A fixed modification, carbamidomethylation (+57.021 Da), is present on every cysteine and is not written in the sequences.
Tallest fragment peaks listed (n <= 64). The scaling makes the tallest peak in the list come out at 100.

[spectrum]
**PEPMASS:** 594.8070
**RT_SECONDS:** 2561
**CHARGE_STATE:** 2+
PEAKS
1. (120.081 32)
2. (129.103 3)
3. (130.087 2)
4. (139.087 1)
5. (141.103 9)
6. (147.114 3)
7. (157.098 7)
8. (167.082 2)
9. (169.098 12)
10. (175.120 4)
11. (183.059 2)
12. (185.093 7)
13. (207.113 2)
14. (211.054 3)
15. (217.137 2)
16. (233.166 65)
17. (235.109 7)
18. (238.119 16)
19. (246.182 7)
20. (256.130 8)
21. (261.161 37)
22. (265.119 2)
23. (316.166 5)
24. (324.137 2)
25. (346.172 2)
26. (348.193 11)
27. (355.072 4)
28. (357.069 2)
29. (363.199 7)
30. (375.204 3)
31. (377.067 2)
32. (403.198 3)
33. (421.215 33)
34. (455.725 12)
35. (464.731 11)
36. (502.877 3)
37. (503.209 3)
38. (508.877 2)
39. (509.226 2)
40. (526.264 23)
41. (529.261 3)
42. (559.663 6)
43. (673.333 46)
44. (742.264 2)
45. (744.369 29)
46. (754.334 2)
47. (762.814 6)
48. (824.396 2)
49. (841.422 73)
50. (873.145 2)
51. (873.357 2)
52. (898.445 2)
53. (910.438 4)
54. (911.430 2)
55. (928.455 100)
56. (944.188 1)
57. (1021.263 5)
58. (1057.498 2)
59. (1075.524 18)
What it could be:
* IFSPAFYTSR, 0.99
Mods: none | Theoretical neutral mass: 1187.5975 Da | Precursor error: +1.6 ppm | Bonds covered: 8 of 9 | From protein: TNF receptor-associated factor 2 (TRAF2, Q12933) | Location: 376-385 | Taxon: Homo sapiens | Precursor neutral mass: 1187.599 Da
Peak assignments: 928.455 is y8, 841.422 is y7, 233.166 is a2, 673.333 is y5, 261.161 is b2, 421.215 is y7 2+, 120.081 is immonium F, 744.369 is y6, 526.264 is y4, 1075.524 is y9, 238.119 is int(SPA-H2O), 455.725 is y8-H2O 2+, 169.098 is int(PA), 464.731 is y8 2+, 348.193 is b3, 141.103 is int(PA-CO), 256.130 is int(SPA), 363.199 is y3, 235.109 is int(FS), 157.098 is int(SP-CO), 185.093 is int(SP), 316.166 is int(PAF), 910.438 is y8-H2O, 175.120 is y1, 529.261 is y9-H2O 2+, 403.198 is int(FSPA), 824.396 is y7-NH3, 167.082 is int(SP-H2O), 911.430 is y8-NH3, 265.119 is int(YT), 207.113 is int(FS-CO), 346.172 is y3-NH3

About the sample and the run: Source organism: Homo sapiens. Fragmentation method: HCD.